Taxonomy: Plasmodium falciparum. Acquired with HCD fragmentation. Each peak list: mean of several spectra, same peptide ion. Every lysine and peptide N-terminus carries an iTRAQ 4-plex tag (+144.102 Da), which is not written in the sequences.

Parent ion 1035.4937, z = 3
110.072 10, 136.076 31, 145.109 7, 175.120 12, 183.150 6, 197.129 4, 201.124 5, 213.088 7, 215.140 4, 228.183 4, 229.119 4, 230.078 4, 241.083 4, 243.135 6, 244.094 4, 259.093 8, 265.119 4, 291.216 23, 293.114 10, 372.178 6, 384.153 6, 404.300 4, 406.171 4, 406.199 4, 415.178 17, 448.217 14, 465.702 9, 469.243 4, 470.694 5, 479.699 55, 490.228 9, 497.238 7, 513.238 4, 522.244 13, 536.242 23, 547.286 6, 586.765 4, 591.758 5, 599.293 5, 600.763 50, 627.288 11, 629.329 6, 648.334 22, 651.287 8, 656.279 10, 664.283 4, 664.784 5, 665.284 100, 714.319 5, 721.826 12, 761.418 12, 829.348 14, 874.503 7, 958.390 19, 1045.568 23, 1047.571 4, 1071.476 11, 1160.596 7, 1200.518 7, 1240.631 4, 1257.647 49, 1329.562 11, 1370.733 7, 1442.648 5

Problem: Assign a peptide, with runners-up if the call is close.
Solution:
1. SEEHSDEIEEIYELPDGNLITVGSER (0.99)

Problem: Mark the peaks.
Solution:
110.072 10 [immonium H], 136.076 31 [immonium Y], 145.109 7 [tag ion], 175.120 12 [y1], 183.150 6 [?], 197.129 4 [internal IT-H2O], 201.124 5 [internal TV], 213.088 7 [internal PD], 215.140 4 [internal IT], 228.183 4 [?], 229.119 4 [?], 230.078 4 [?], 241.083 4 [internal EE-H2O], 243.135 6 [internal EI], 244.094 4 [?], 259.093 8 [internal EE], 265.119 4 [internal YE-CO], 291.216 23 [?], 293.114 10 [internal YE], 372.178 6 [internal EIE], 384.153 6 [internal PDGN], 404.300 4 [?], 406.171 4 [b6-H2O++], 406.199 4 [internal EIY], 415.178 17 [b6++], 448.217 14 [y4], 465.702 9 [?], 469.243 4 [?], 470.694 5 [b7-H2O++], 479.699 55 [b7++], 490.228 9 [b3], 497.238 7 [internal PDGNL], 513.238 4 [?], 522.244 13 [?], 536.242 23 [b8++], 547.286 6 [y5], 586.765 4 [?], 591.758 5 [b9-H2O++], 599.293 5 [a4], 600.763 50 [b9++], 627.288 11 [b4], 629.329 6 [y12++], 648.334 22 [y6], 651.287 8 [?], 656.279 10 [b10-H2O++], 664.283 4 [?], 664.784 5 [?], 665.284 100 [b10++], 714.319 5 [b5], 721.826 12 [b11++], 761.418 12 [y7], 829.348 14 [b6], 874.503 7 [y8], 958.390 19 [b7], 1045.568 23 [y10], 1047.571 4 [?], 1071.476 11 [b8], 1160.596 7 [y11], 1200.518 7 [b9], 1240.631 4 [y12-NH3], 1257.647 49 [y12], 1329.562 11 [b10], 1370.733 7 [y13], 1442.648 5 [b11]

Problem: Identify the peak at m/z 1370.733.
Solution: That's y13 at m/z 1370.733, in other words the last 13 residues (LPDGNLITVGSER), charge 1+.

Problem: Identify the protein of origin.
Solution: Actin-2 (ACT2, Q8ILW9), residues 230 to 255.

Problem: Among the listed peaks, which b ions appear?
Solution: b3, b4, b5, b6, b7, b8, b9, b10 and b11.